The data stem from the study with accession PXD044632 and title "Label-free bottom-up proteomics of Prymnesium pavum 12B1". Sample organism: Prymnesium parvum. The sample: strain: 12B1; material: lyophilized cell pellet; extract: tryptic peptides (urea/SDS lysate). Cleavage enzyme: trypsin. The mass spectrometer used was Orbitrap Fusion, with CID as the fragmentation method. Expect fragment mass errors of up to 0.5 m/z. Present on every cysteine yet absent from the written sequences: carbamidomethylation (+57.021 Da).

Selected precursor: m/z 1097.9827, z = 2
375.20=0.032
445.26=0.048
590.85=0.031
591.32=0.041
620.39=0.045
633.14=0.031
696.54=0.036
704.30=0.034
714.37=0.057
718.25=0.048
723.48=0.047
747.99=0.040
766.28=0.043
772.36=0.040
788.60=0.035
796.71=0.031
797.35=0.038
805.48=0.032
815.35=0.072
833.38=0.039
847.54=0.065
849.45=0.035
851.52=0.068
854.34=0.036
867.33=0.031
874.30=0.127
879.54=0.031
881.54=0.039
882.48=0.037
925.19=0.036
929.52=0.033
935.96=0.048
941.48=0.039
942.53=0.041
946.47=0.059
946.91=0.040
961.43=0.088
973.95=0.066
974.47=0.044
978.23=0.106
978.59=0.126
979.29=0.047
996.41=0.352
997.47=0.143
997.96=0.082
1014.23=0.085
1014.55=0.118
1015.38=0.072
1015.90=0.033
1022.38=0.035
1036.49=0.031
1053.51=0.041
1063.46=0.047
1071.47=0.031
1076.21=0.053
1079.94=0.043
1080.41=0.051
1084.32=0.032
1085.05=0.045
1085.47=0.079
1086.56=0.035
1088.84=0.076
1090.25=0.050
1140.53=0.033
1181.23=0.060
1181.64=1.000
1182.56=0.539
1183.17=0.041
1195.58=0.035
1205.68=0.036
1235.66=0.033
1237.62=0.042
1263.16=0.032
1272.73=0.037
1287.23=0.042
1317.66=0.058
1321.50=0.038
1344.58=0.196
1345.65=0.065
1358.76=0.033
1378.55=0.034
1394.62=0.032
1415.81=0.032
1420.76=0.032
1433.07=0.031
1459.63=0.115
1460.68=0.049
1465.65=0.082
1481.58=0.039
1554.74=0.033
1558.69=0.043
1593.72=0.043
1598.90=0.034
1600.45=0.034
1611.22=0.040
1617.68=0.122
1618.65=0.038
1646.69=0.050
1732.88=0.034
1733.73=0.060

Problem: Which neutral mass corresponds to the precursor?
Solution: First m/z − 1.00728, then × 2: 2193.951 Da.

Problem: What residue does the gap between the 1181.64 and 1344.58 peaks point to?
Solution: Between the peaks lies a gap of 162.94, matching tyrosine (Y), for which the residue mass is 163.06.

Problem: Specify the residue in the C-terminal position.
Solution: Lysine (K)

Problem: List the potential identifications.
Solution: {"TFTIDGTDYPPLCM[Oxidation]GFESK": 0.99}

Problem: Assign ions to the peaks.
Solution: b4-H2O at 445.26, y6 at 714.37, b7-H2O at 718.25, b8-H2O at 833.38, b8 at 851.52, y7 at 874.30, b9-H2O at 996.41, b9-H2O iso1 at 997.47, b9 at 1014.55, b9 iso1 at 1015.38, y9 at 1084.32, y10 at 1181.64, y10 iso1 at 1182.56, b12 at 1321.50, y11 at 1344.58, y11 iso1 at 1345.65, y12 at 1459.63, y12 iso1 at 1460.68, b13 at 1481.58, y14 at 1617.68, y14 iso1 at 1618.65

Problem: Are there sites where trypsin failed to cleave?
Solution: Missed cleavages: none.

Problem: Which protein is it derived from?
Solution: Uncharacterized protein (AB1Y20_015623, A0AB34K125), residues 189 to 207.

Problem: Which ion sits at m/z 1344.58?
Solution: For m/z 1344.58, the assignment is y11: the last 11 residues (YPPLCMGFESK), charge 1+.

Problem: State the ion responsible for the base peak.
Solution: m/z 1181.64 corresponds to y10, i.e. the last 10 residues (PPLCMGFESK), charge 1+.